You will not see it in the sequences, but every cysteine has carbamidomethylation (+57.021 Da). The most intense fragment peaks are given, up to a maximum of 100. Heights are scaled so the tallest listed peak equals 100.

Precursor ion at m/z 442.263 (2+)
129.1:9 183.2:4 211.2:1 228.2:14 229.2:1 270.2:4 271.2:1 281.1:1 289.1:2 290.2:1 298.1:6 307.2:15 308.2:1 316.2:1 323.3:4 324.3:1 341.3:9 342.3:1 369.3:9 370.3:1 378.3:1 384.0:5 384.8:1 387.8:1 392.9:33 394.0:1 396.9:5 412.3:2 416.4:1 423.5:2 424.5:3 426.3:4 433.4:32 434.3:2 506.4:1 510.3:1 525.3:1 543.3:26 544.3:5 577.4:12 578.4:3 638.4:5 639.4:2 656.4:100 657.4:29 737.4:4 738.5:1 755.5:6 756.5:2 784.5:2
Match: VKLVHCK (0.95)
Mods: only the fixed ones
Molecular formula: C39H70N12O9S
Intensity explained: 83%
Backbone bonds with an ion: 5 of 6
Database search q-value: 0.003
Protein match: Propionyl-CoA carboxylase alpha chain, mitochondrial (Pcca, Q91ZA3)
Stretches of unproven order: V4-H5
Assigned peaks: y1-H2O+ = 129.1 | b2+ = 228.2 | y2-H2O+ = 289.1 | y2+ = 307.2 | b3-H2O+ = 323.3 | b3+ = 341.3 | b6++ = 369.3 | y6++ = 392.9 | y3-H2O+ = 426.3 | parent-H2O++ = 433.4 | y4+ = 543.3 | y4+ iso1 = 544.3 | b5+ = 577.4 | b5+ iso1 = 578.4 | y5-H2O+ = 638.4 | y5+ = 656.4 | y5+ iso1 = 657.4 | b6+ = 737.4 | b6+ iso1 = 738.5 | y6+ = 784.5

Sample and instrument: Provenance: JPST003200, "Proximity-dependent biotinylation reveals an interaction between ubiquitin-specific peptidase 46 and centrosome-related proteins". The sample was sourced from Mus musculus. Recorded for this sample: strain: Neuro2a; material: cells; treatment: biotin; extract: streptavidin pull-down, SDS-PAGE gel slice, in-gel trypsin digest; method: nanoLC C18, LTQ-Orbitrap Velos Pro, data-dependent CID. The digesting enzyme was trypsin. Fragments were measured at unit resolution, so match them within 0.5 m/z.